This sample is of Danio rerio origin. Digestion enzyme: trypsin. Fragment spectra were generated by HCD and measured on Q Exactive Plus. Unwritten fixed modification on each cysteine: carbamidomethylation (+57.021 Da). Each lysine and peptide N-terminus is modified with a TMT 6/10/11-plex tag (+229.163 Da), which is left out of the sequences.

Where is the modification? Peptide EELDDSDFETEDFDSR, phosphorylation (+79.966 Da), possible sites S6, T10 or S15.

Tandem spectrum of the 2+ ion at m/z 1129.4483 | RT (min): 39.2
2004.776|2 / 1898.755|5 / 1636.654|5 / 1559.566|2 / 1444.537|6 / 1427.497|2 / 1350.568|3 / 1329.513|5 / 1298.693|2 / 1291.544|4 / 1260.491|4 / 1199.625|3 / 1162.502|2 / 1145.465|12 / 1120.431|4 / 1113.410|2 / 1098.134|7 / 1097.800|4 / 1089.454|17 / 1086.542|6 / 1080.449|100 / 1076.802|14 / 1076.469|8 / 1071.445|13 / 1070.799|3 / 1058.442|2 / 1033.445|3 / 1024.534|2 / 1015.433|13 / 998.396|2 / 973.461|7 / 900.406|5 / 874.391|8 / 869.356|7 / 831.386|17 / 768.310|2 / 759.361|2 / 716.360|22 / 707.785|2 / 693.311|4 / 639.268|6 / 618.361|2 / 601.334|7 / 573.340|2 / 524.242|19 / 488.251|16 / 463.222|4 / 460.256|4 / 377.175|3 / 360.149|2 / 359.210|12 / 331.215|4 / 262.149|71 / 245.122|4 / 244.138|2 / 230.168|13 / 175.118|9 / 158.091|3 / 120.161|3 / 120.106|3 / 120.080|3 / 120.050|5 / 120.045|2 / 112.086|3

Modification site S6, peptide EELDDS[+79.9663]DFETEDFDSR. Take y7+ at 869.356, b7+ at 1113.410 and y9+ at 1145.465: this evidence fits S6 and not T10. There is a fit between y2+ at 262.149, y4+ at 524.242 and y9+ at 1145.465 and S6, and none between y2+ at 262.149, y4+ at 524.242 and y9+ at 1145.465 and S15.

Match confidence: high, 99%
Peak identities:
y1+: 175.118
y2+: 262.149
y3+: 377.175
y4+: 524.242
y5+: 639.268
y6+: 768.310
y7+: 869.356
y9+: 1145.465
y11+: 1427.497
b1+: 359.210
b2+: 488.251
b3+: 601.334
b4+: 716.360
b5+: 831.386
b7+: 1113.410
y1-NH3+: 158.091
y2-H2O+: 244.138
y2-NH3+: 245.122
y3-NH3+: 360.149
y11-H3PO4+: 1329.513
y12-H3PO4+: 1444.537
y13-H3PO4+: 1559.566
b6-H3PO4+: 900.406
b7-H3PO4+: 1015.433
b8-H3PO4+: 1162.502
b9-H3PO4+: 1291.544
b12-H3PO4+: 1636.654
b14-H3PO4+: 1898.755
a1+: 331.215
a2+: 460.256
a3+: 573.340
parent-H3PO4++: 1080.449
parent-H2O++: 1120.431
imm R-NH3: 112.086
imm F: 120.080
intact tag: 230.168